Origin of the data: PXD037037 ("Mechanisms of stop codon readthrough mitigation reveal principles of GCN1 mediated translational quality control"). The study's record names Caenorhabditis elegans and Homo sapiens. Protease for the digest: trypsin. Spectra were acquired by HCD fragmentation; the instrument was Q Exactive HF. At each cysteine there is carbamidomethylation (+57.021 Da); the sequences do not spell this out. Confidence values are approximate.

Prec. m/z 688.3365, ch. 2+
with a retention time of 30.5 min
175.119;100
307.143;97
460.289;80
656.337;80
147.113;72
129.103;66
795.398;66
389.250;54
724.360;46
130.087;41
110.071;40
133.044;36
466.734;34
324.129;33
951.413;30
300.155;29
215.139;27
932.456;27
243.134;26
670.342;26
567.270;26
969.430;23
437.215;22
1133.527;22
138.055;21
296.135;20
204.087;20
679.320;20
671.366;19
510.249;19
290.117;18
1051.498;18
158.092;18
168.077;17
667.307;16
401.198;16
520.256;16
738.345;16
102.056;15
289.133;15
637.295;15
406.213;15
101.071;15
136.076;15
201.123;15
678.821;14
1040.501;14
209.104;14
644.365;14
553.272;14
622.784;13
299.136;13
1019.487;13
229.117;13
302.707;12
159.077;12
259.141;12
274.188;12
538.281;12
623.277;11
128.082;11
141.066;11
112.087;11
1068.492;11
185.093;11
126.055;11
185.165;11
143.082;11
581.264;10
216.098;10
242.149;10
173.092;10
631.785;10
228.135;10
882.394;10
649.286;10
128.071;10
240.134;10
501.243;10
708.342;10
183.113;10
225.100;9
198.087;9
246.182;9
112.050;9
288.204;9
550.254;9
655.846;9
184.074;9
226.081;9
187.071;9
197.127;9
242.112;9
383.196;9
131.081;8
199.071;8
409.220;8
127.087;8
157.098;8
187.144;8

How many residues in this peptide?
12 residues in total.

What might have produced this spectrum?
1. LENSHAGEYTVR	0.99

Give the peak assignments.
m/z 175.12: y1
m/z 274.19: y2
m/z 724.36: y6
m/z 795.40: y7
m/z 932.46: y8
m/z 466.73: y8^2+
m/z 1019.49: y9
m/z 510.25: y9^2+
m/z 1133.53: y10
m/z 567.27: y10^2+
m/z 631.79: y11^2+
m/z 243.13: b2
m/z 581.26: b5
m/z 158.09: y1-NH3
m/z 501.24: y9-H2O^2+
m/z 622.78: y11-H2O^2+
m/z 623.28: y11-NH3^2+
m/z 215.14: a2
m/z 553.27: a5
m/z 679.32: parent-H2O^2+
m/z 296.14: internal SHA
m/z 102.06: Imm-E
m/z 110.07: Imm-H
m/z 112.09: Imm-R-NH3
m/z 136.08: Imm-Y

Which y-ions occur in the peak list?
y1, y2, y6, y7, y8, y9, y10 and y11.

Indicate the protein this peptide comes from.
Kettin homolog (ketn-1, V6CLP5, Caenorhabditis elegans), residues 4608 to 4619.

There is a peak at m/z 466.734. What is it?
The m/z 466.734 peak is y8^2+, meaning the last 8 residues (HAGEYTVR), charge 2+.